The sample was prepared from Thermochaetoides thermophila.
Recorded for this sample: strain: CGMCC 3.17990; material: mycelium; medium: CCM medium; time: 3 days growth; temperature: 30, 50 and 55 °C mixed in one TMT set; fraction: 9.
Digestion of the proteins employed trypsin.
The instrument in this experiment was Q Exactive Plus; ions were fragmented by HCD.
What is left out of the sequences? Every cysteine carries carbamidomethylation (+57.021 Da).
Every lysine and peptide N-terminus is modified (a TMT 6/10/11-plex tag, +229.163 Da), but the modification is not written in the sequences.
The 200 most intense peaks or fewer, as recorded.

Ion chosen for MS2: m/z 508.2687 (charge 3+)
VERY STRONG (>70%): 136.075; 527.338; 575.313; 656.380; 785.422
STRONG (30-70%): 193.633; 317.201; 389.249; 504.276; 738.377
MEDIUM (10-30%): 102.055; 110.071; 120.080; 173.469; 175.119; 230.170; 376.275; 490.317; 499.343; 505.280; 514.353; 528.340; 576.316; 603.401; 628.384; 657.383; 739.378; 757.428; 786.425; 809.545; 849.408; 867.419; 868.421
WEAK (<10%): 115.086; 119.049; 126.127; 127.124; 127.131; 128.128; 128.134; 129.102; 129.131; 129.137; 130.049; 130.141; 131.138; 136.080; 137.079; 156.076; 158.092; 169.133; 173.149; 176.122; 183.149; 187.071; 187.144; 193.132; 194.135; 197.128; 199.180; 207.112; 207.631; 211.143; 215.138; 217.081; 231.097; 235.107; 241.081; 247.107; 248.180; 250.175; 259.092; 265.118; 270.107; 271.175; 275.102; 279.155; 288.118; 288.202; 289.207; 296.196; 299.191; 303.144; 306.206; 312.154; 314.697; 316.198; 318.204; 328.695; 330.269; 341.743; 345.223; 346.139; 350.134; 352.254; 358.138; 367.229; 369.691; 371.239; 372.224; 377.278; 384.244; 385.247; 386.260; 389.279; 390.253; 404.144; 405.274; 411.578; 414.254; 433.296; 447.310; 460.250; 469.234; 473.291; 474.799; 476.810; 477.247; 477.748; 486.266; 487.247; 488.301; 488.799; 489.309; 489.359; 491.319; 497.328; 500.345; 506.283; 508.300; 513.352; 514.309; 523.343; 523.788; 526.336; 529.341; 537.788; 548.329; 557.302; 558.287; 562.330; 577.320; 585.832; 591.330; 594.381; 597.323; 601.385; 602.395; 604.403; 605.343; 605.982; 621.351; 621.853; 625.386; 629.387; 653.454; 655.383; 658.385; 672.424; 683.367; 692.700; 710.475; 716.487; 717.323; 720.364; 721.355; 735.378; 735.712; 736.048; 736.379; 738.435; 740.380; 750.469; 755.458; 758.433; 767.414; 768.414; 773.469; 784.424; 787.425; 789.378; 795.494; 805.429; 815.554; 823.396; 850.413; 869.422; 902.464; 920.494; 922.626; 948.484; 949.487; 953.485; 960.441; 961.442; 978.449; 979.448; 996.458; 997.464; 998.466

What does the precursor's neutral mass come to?
1521.784 Da, where the mass equals 3 times (m/z − 1.00728).

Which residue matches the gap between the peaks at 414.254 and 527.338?
Peak-to-peak difference 113.084; matches leucine or isoleucine (L/I), residue mass 113.084.

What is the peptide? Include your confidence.
SPLEEYADTLR
Certainty: confident

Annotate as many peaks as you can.
| m/z | ion |
|---|---|
| 102.055 | imm(E) |
| 126.127 | reporter ion |
| 127.124 | reporter ion |
| 127.131 | reporter ion |
| 128.128 | reporter ion |
| 128.134 | reporter ion |
| 129.131 | reporter ion |
| 129.137 | reporter ion |
| 130.141 | reporter ion |
| 131.138 | reporter ion |
| 136.075 | imm(Y) |
| 137.079 | imm(Y) 13C |
| 158.092 | y1-17 |
| 175.119 | y1 |
| 176.122 | y1 13C |
| 183.149 | internal PL-28 |
| 187.071 | internal AD |
| 187.144 | internal TL-28 |
| 197.128 | internal TL-18 |
| 207.112 | internal YA-28 |
| 211.143 | internal PL |
| 215.138 | internal TL |
| 217.081 | internal DT |
| 230.170 | whole tag |
| 231.097 | internal EE-28 |
| 235.107 | internal YA |
| 241.081 | internal EE-18 |
| 259.092 | internal EE |
| 270.107 | internal ADT-18 |
| 271.175 | y2-17 |
| 279.155 | y5-18^2+ |
| 288.118 | internal ADT |
| 288.202 | y2 |
| 317.201 | b1 |
| 318.204 | b1 13C |
| 350.134 | internal YAD |
| 369.691 | y6^2+ |
| 371.239 | y3-18 |
| 372.224 | y3-17 |
| 386.260 | a2 |
| 389.249 | y3 |
| 390.253 | y3 13C |
| 414.254 | b2 |
| 486.266 | y4-18 |
| 487.247 | y4-17 |
| 499.343 | a3 |
| 500.345 | a3 13C |
| 504.276 | y4 |
| 505.280 | y4 13C |
| 506.283 | y4 13C2 |
| 527.338 | b3 |
| 528.340 | b3 13C |
| 529.341 | b3 13C2 |
| 557.302 | y5-18 |
| 558.287 | y5-17 |
| 575.313 | y5 |
| 576.316 | y5 13C |
| 577.320 | y5 13C2 |
| 628.384 | a4 |
| 629.387 | a4 13C |
| 656.380 | b4 |
| 657.383 | b4 13C |
| 658.385 | b4 13C2 |
| 720.364 | y6-18 |
| 721.355 | y6-17 |
| 738.377 | y6 |
| 739.378 | y6 13C |
| 740.380 | y6 13C2 |
| 757.428 | a5 |
| 758.433 | a5 13C |
| 767.414 | b5-18 |
| 768.414 | b5-18 13C |
| 785.422 | b5 |
| 786.425 | b5 13C |
| 787.425 | b5 13C2 |
| 849.408 | y7-18 |
| 850.413 | y7-18 13C |
| 867.419 | y7 |
| 868.421 | y7 13C |
| 869.422 | y7 13C2 |
| 920.494 | a6 |
| 948.484 | b6 |
| 949.487 | b6 13C |
| 978.449 | y8-18 |
| 979.448 | y8-18 13C |
| 996.458 | y8 |
| 997.464 | y8 13C |
| 998.466 | y8 13C2 |

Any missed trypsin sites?
Zero missed sites.

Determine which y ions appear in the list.
y1, y2, y3, y4, y5, y6, y7 and y8.

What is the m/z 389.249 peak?
Ion y3 is the peak at m/z 389.249: the last 3 residues (TLR), charge 1+.